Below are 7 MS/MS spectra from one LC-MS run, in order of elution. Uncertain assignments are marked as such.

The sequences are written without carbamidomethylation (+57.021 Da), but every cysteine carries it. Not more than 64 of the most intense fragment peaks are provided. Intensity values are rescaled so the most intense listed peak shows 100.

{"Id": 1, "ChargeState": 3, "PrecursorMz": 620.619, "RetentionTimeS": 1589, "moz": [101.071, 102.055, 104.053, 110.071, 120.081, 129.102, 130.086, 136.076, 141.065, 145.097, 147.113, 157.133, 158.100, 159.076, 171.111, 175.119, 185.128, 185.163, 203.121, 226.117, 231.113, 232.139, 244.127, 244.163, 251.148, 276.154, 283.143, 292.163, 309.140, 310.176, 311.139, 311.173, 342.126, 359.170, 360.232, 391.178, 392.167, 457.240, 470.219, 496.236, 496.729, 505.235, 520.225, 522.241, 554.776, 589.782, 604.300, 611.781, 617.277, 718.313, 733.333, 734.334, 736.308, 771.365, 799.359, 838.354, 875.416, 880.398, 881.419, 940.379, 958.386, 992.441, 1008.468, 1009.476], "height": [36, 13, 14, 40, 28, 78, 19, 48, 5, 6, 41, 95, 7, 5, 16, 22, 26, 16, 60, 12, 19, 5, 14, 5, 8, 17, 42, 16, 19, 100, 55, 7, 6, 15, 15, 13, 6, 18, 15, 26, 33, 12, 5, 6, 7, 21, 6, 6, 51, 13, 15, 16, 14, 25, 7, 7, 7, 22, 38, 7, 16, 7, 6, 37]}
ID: AINSCHTSSLATPEDKE
Certainty: 90%
Other candidates: none close
PTMs: only the fixed ones; Backbone bonds with an ion: 7 of 16; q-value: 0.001; From protein: Prolactin (PRL, P01236); Location: 82-98; Observed mass: 1858.835 Da; Specificity: one end was not made by the enzyme; Order not fixed by the main ion series: A1-I2, N3-S9, L10-A11, K16-E17
Annotation: a(2) 157.133, y(5) 617.277, H immonium 110.071, b(2) 185.128, y(7)-18 771.365, y(5)^2 309.140, y(2) 276.154, b(9) 958.386, int. PEDK 470.219, y(6) 718.313, y(3) 391.178, E immonium 102.055, y(15)^2 838.354, b(9)-18 940.379, int. PED 342.126, y(4) 520.225

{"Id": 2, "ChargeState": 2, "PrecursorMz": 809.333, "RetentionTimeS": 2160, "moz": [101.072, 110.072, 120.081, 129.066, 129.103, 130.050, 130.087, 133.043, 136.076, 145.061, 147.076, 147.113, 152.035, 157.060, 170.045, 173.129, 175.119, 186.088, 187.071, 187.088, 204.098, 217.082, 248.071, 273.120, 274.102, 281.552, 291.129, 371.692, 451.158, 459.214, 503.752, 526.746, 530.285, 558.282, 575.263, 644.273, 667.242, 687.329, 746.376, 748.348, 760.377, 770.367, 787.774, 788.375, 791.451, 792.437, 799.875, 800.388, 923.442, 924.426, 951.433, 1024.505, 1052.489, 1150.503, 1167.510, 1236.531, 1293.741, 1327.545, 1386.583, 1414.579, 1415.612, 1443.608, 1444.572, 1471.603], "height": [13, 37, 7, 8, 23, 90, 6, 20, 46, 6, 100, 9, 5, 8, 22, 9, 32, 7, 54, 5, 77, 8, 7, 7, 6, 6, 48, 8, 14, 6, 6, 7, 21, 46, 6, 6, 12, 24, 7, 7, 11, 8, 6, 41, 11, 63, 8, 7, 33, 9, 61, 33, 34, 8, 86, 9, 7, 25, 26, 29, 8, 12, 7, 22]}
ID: RGNMVT(+27.99)TYTDCSGQ
Certainty: 85%
Other candidates: something unlisted, 15%
PTMs: formylation on T6; Backbone bonds with an ion: 10 of 13; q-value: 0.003; From protein: DnaJ homolog subfamily B member 9 (DNAJB9, Q9UBS3); Location: 210-223; Observed mass: 1616.651 Da; Order not fixed by the main ion series: R1-M4
Annotation: y(1) 147.076, y(1)-17 130.050, b(10) 1167.510, y(2) 204.098, b(8) 951.433, y(2)-17 187.071, y(3) 291.129, Y immonium 136.076, b(5) 558.282, b(7) 788.375, b(9) 1052.489, a(8) 923.442, b(12) 1414.579, a(12) 1386.583, b(11) 1327.545, b(6) 687.329, b(13) 1471.603, a(5) 530.285, C(cam) immonium 133.043, y(4) 451.158, Q immonium 101.072, y(6) 667.242, a(13) 1443.608, a(7) 760.377, b(10)-17 1150.503, y(1)-18 129.066, int. TD 217.082, b(7)-18 770.367, int. CS 248.071, y(3)-18 273.120, y(2)-18 186.088, b(9)^2 526.746, b(4) 459.214, y(3)-17 274.102, int. SG 145.061, b(10)-18^2 575.263

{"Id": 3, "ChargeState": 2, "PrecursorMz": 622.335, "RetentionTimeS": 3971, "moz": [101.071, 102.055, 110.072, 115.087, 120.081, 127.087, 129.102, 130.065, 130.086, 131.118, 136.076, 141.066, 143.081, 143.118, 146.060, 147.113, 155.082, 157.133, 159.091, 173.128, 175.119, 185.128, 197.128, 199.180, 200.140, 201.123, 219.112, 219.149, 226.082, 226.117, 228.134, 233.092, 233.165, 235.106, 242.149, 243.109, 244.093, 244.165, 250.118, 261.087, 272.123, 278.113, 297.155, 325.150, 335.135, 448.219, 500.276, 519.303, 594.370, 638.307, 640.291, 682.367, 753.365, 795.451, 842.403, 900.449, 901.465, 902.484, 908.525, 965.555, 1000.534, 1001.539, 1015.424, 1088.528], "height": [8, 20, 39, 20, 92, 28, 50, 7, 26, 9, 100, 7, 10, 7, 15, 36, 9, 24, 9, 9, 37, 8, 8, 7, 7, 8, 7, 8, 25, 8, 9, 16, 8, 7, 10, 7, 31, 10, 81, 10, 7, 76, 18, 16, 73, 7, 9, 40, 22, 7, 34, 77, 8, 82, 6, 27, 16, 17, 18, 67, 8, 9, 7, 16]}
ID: GYNLIYRSTR with an M+1 precursor
Certainty: 98%
Other candidates: none close
PTMs: none; Backbone bonds with an ion: 5 of 9; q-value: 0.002; From protein: Transmembrane protein 192 (TMEM192, Q8IY95); Location: 125-134; Observed mass: 1242.655 Da (M+1 peak); Order not fixed by the main ion series: G1-N3, R7-T9
Annotation: Y immonium 136.076, y(6) 795.451, y(5) 682.367, b(3) 335.135, y(4) 519.303, y(1) 175.119, y(7) 908.525, b(4) 448.219

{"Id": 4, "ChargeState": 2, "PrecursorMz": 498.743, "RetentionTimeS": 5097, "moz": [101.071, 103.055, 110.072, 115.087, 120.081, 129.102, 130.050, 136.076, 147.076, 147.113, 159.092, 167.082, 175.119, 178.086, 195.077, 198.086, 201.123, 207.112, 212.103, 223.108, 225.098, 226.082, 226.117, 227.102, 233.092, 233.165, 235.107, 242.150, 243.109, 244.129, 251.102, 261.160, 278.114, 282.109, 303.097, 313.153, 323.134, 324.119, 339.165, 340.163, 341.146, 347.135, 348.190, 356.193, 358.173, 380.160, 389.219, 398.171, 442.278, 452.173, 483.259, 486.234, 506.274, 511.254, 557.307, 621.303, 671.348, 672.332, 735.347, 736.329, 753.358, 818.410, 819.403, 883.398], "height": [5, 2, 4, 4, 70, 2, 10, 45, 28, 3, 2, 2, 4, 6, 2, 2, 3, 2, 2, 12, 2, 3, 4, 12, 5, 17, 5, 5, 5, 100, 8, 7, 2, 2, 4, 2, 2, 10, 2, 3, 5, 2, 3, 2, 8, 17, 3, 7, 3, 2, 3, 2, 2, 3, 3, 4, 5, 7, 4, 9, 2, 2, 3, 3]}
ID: YSFLQNPQ
Certainty: 99%
Other candidates: none close
PTMs: none; Backbone bonds with an ion: 6 of 7; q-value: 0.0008; Observed mass: 995.471 Da; Specificity: one end was not made by the enzyme; Order not fixed by the main ion series: Y1-S2
Annotation: y(2) 244.129, F immonium 120.081, Y immonium 136.076, y(1) 147.076, int. FL-28 233.165, b(3)-18 380.160, y(2)-17 227.102, a(2) 223.108, y(1)-17 130.050, b(6)-17 736.329, b(2) 251.102, y(3) 358.173, b(3) 398.171, int. FL 261.160, int. SF 235.107, Q immonium 101.071, int. LQ 242.150, b(2)-18 233.092, y(3)-17 341.146, int. QN 243.109, b(6)-18 735.347, b(5)-18 621.303, y(2)-18 226.117, y(3)-18 340.163, b(4) 511.254, int. FLQ 389.219, int. SFL 348.190, a(4) 483.259, y(4) 486.234, int. LQN 356.193, b(6) 753.358, int. NP 212.103, int. SF-28 207.112

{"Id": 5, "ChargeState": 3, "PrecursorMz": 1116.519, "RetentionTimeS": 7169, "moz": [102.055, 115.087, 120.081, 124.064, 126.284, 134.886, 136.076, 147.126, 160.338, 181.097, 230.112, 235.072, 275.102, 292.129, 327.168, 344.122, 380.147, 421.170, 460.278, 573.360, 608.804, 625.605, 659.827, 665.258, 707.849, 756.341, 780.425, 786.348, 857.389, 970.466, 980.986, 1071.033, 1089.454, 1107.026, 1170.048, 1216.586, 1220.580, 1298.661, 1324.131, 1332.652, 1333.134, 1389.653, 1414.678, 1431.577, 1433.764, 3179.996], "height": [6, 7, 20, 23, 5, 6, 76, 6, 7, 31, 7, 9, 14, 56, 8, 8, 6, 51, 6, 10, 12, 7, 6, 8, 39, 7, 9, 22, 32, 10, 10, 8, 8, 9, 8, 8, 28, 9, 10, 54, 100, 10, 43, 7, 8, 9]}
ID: TVTTVETQNLEGLHHDGQFCHKPCPPGER with an M+3 precursor
Certainty: 20%
Other candidates: TVTTVETQNLEGLHHDGQ(+0.98)FCHKPCPPGER with an M+2 precursor, 10%; TVTTVETQN(+0.98)LEGLHHDGQFCHKPCPPGER with an M+2 precursor, 10%; something unlisted, 60%
Deamidation and a 13C precursor both add about 1 Da.
Observed mass: 3346.535 Da (M+3 peak)
Annotation for the first candidate: y(3)^2 181.097, F immonium 120.081, b(18)^2 980.986, b(11) 1216.586, E immonium 102.055

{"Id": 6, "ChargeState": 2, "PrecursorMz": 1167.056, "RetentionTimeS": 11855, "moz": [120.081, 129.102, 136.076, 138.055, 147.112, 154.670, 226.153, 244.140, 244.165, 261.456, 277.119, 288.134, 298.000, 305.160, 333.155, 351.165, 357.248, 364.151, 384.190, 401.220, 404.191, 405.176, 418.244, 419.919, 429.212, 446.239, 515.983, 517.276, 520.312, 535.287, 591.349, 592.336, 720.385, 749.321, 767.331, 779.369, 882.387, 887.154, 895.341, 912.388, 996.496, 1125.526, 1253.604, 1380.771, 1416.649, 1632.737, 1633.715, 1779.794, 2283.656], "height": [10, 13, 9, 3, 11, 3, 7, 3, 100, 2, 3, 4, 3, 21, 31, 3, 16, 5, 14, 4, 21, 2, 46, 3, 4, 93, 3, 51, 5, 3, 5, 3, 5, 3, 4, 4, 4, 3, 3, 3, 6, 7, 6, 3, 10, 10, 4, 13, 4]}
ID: unknown
Observed mass: 2332.097 Da

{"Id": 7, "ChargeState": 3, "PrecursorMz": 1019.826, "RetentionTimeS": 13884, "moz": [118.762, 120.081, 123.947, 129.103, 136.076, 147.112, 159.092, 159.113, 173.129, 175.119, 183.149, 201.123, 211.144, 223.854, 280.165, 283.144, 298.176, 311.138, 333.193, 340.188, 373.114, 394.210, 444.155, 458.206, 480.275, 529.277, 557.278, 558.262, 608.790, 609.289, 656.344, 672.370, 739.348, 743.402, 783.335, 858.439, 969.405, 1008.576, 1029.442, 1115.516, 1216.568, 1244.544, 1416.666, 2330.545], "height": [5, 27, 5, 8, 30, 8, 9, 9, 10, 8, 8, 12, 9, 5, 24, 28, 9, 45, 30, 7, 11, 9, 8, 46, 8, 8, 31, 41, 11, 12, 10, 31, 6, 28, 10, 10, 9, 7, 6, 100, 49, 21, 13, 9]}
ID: YFFVVEEDNTPLSVTVTPCDAPLEWK with an M+1 precursor
Certainty: 99%
Other candidates: none close
PTMs: only the fixed ones; Backbone bonds with an ion: 14 of 25; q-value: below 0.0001; From protein: Protein NDNF (NDNF, Q8TB73); Location: 64-89; Observed mass: 3056.456 Da (M+1 peak); Order not fixed by the main ion series: Y1-F2, E6-D8, N9-T10, P11-V14, T15-V16, P18-C19, P22-E24
Annotation: y(9) 1115.516, y(10) 1216.568, b(3) 458.206, b(2) 311.138, y(9)^2 558.262, b(4) 557.278, y(5) 672.370, Y immonium 136.076, y(2) 333.193, a(2) 283.144, y(6) 743.402, F immonium 120.081, int. PLS-18 280.165, b(10) 1244.544, y(12) 1416.666, int. LS 201.123, y(10)^2 iso1 609.289, int. PCD 373.114, y(10)^2 608.790, b(5) 656.344, int. LS-28 173.129, y(7) 858.439, int. PLS 298.176, W immonium 159.092, int. PL 211.144, int. FFV 394.210, y(1) 147.112, a(4) 529.277, int. PCDA 444.155, y(1)-18 129.103, int. PL-28 183.149, int. PLE 340.188, b(8) 1029.442

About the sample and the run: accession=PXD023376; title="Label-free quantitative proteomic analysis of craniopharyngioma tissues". The analysed material came from Homo sapiens. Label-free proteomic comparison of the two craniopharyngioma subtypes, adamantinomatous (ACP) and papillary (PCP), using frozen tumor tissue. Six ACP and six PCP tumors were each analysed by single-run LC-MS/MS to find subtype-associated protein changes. Frozen tumor tissue digested with trypsin; label-free nanoLC-MS/MS on Ultimate 3000 RSLC with EASY-Spray C18 50 cm column coupled to Q Exactive Plus, data-dependent top-15 HCD acquisition. Sample conditions: material: tumor tissue; clinical group: adamantinomatous craniopharyngioma. Proteins were subjected to digestion with trypsin. The peptide ions were fragmented by HCD; the mass spectrometer was Q Exactive Plus.